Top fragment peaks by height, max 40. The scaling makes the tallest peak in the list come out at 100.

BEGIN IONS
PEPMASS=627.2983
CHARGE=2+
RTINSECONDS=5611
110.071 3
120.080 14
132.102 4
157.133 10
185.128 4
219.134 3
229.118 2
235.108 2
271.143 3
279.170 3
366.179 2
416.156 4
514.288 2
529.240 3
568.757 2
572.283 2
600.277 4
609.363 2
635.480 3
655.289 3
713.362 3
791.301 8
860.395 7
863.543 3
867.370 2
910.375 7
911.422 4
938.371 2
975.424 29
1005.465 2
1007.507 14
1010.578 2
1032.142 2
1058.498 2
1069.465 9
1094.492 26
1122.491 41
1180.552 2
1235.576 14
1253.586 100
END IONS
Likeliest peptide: ALYDHLM[Oxidation]DFL, very high
Matched intensity: 78%; Bonds covered: 6 of 9; Protein match: Complement component 1 Q subcomponent-binding protein, mitochondrial (C1QBP, Q07021); Taxon: Homo sapiens; Neutral mass: 1252.582 Da; Stretches of unproven order: A1-L2, Y3-H5
Peaks accounted for: 110.071 (Imm-H), 120.080 (Imm-F), 132.102 (y1), 157.133 (a2), 185.128 (b2), 279.170 (y2), 366.179 (internal-DHL), 416.156 (internal-YDH), 529.240 (internal-LYDH), 572.283 (a5), 600.277 (b5), 713.362 (b6), 860.395 (b7), 911.422 (b8-CH4SO), 975.424 (b8), 1005.465 (y8-CH4SO), 1058.498 (b9-CH4SO), 1069.465 (y8), 1094.492 (a9), 1122.491 (b9), 1253.586 (prec)

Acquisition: Taxon: Homo sapiens. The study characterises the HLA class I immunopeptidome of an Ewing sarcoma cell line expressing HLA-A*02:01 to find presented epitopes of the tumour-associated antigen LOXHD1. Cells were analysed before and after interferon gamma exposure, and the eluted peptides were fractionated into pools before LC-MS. Conditions of this sample: run type: fraction series; strain: SK-N-MC expressing HLA-A*02:01; material: cells; health: Ewing sarcoma; treatment: untreated; extract: HLA class I peptides (bb7.2 immunoprecipitation); fraction: 8. Keep in mind that nobody digested this sample with a protease before measuring it. The data come from Orbitrap Fusion.